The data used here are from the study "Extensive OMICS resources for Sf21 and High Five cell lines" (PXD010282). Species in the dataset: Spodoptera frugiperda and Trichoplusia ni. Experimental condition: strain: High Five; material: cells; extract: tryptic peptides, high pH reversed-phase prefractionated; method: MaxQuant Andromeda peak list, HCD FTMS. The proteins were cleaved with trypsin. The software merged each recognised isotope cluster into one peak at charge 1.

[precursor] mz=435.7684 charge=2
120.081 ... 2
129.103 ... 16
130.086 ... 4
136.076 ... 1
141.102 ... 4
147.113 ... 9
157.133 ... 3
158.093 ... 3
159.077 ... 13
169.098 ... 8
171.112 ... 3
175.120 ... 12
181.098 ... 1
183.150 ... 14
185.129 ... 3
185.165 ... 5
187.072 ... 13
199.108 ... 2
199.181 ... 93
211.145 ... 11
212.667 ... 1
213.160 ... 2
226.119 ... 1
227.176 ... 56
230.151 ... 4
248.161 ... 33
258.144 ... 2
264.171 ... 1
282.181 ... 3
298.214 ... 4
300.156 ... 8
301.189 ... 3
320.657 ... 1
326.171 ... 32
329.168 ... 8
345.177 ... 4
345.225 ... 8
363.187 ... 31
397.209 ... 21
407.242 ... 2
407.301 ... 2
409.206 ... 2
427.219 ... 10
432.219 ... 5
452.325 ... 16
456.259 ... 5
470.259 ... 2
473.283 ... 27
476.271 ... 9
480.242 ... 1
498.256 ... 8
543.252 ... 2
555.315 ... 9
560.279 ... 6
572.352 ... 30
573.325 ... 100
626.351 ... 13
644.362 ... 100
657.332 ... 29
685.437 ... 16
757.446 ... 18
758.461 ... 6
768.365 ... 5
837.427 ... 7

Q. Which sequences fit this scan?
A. {"LLAPIDTK": 0.99}

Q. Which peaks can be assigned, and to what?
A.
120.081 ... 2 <?>
129.103 ... 16 <y1-18>
130.086 ... 4 <y1-17>
136.076 ... 1 <?>
141.102 ... 4 <internal AP-28>
147.113 ... 9 <y1>
157.133 ... 3 <internal LA-28>
158.093 ... 3 <?>
159.077 ... 13 <?>
169.098 ... 8 <internal AP>
171.112 ... 3 <?>
175.120 ... 12 <?>
181.098 ... 1 <?>
183.150 ... 14 <internal PI-28>
185.129 ... 3 <internal LA>
185.165 ... 5 <?>
187.072 ... 13 <?>
199.108 ... 2 <?>
199.181 ... 93 <a2>
211.145 ... 11 <internal PI>
212.667 ... 1 <?>
213.160 ... 2 <?>
226.119 ... 1 <?>
227.176 ... 56 <b2>
230.151 ... 4 <y2-18>
248.161 ... 33 <y2>
258.144 ... 2 <?>
264.171 ... 1 <?>
282.181 ... 3 <internal LAP>
298.214 ... 4 <b3>
300.156 ... 8 <?>
301.189 ... 3 <?>
320.657 ... 1 <?>
326.171 ... 32 <internal PID>
329.168 ... 8 <?>
345.177 ... 4 <y3-18>
345.225 ... 8 <?>
363.187 ... 31 <y3>
397.209 ... 21 <internal APID>
407.242 ... 2 <?>
407.301 ... 2 <?>
409.206 ... 2 <?>
427.219 ... 10 <internal PIDT>
432.219 ... 5 <?>
452.325 ... 16 <?>
456.259 ... 5 <?>
470.259 ... 2 <?>
473.283 ... 27 <?>
476.271 ... 9 <y4>
480.242 ... 1 <?>
498.256 ... 8 <?>
543.252 ... 2 <?>
555.315 ... 9 <y5-18>
560.279 ... 6 <?>
572.352 ... 30 <?>
573.325 ... 100 <y5>
626.351 ... 13 <y6-18>
644.362 ... 100 <y6>
657.332 ... 29 <?>
685.437 ... 16 <?>
757.446 ... 18 <y7>
758.461 ... 6 <?>
768.365 ... 5 <?>
837.427 ... 7 <?>

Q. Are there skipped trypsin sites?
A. It has none.

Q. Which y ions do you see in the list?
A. y1, y2, y3, y4, y5, y6 and y7.

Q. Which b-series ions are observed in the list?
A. b2 and b3.

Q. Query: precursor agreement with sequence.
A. The calculated m/z comes out at 435.7684, for an error of 0.0 ppm.